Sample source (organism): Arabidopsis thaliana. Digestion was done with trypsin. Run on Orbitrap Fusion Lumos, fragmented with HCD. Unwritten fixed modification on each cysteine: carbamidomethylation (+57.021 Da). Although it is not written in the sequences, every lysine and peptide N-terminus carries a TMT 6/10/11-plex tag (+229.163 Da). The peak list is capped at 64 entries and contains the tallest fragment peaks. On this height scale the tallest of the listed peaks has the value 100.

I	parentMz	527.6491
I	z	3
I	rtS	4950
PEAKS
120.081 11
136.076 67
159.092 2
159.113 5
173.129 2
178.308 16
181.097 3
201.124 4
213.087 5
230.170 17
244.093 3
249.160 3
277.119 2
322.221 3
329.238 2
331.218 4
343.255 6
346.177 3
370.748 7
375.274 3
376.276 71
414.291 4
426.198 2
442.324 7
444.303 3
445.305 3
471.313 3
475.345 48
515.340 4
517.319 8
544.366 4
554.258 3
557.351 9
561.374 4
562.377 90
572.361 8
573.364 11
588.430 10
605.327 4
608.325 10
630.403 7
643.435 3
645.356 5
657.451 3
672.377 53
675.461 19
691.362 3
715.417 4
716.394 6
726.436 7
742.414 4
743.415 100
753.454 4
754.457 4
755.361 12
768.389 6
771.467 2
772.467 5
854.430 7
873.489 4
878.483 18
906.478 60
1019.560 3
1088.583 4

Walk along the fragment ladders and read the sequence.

The precursor appears at m/z 527.6491 with charge 3+; its neutral mass is 1579.925 Da.

Stepping through the y ions from the C-terminus, beginning from water plus a proton (19.018):
y1 376.276: +357.258 = K(+229.16)
y2 475.345: +99.069 = V
y3 562.377: +87.032 = S
y4 675.461: +113.084 = L/I
The last y ion falls 905.47 short of MH+, which corresponds to an unread stretch

b ions in order from the N-terminus, measured from a proton (1.007):
b1 343.255: +342.248 = L/I with the terminal +229.16
b2 442.324: +99.069 = V
b3 557.351: +115.027 = D
b4 672.377: +115.026 = D
b5 743.415: +71.038 = A
b6 906.478: +163.063 = Y
b7 1019.560: +113.082 = L/I
(MH+ - H2O) less the final b ion: 543.36 = an unread stretch

The matched peptide is LVDDAYLSVK, calculated mass 1579.923 Da. The steps do not tell L from I, so the letters chosen there are not shown by the ladders.

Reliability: 99%
Labelled peaks:
- imm. Y, 136.076
- int. LS-CO, 173.129
- int. LS, 201.124
- intact tag, 230.170
- b1, 343.255
- y1, 376.276
- b2, 442.324
- y2, 475.345
- y3-H2O, 544.366
- b3, 557.351
- y3, 562.377
- y4-H2O, 657.451
- b4, 672.377
- y4, 675.461
- a5, 715.417
- b5, 743.415
- a6, 878.483
- b6, 906.478
- b7, 1019.560
- b8-H2O, 1088.583
Further peaks fit a co-eluting peptide: YTGGM[+15.9949]VPDVNQIIVK, charge 4, m/z 527.80; its peaks: y3 588.430, b4 608.325, b5 755.361, b6 854.430